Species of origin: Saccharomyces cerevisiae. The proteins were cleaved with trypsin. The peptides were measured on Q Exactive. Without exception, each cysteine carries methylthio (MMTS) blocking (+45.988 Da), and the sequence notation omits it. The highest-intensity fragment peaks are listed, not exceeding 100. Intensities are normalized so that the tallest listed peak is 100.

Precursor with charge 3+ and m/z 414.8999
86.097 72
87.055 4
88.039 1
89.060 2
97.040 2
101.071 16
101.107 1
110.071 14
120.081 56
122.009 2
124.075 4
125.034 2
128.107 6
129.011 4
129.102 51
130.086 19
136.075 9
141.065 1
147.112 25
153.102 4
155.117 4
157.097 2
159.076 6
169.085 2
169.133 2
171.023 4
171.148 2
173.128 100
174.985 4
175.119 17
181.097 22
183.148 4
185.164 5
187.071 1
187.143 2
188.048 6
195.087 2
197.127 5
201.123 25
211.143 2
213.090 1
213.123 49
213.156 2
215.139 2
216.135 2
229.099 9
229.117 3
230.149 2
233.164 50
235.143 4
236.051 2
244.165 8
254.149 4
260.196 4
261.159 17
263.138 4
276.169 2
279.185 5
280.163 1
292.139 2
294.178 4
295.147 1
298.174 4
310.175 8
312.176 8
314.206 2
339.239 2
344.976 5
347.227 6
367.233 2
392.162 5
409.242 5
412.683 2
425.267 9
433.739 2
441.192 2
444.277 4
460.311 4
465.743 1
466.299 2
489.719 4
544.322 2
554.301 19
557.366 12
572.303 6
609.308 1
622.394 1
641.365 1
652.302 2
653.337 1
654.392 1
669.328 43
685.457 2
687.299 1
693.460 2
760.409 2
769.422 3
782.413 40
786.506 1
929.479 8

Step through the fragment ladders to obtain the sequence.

Since the precursor at m/z 414.8999 has charge 3+, its neutral mass is 1241.678 Da.

The y series goes from the C-terminus, and its starting value is water plus a proton (19.018):
y1 175.119: +156.101 = R
y2 312.176: +137.057 = H
y4 554.301: +242.125 = tentatively E + L/I, or K + N, order unknown
y5 669.328: +115.027 = D
y6 782.413: +113.085 = L/I
y7 929.479: +147.066 = F
Gap between the last y ion and the whole peptide (MH+): 313.21 = an unresolved gap

The b series goes from the N-terminus, and its starting value is a proton (1.007):
b2 201.123: +200.116 = tentatively L/I + S, or T + V, order unknown
b3 314.206: +113.083 = L/I

The steps fix {200.116}LFLD{242.125}HR, where a mass stands for residues that they leave open. Each L may be isoleucine.

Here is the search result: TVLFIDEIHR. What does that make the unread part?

200.116 Da is TV, whose residues add up to 200.116.
242.125 Da is EI, whose residues add up to 242.127.
Total: 1241.677 Da calculated, 1241.678 Da from the precursor.

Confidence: very high, 99%
Labelled peaks: 175.119 = y1, 312.176 = y2, 554.301 = y4, 669.328 = y5, 782.413 = y6, 929.479 = y7, 201.123 = b2, 314.206 = b3, 295.147 = y2-NH3, 652.302 = y5-NH3, 173.128 = a2, 229.117 = int ID, 233.164 = int LF-CO, 261.159 = int LF, 86.097 = Imm-L/I, 88.039 = Imm-D, 110.071 = Imm-H, 120.081 = Imm-F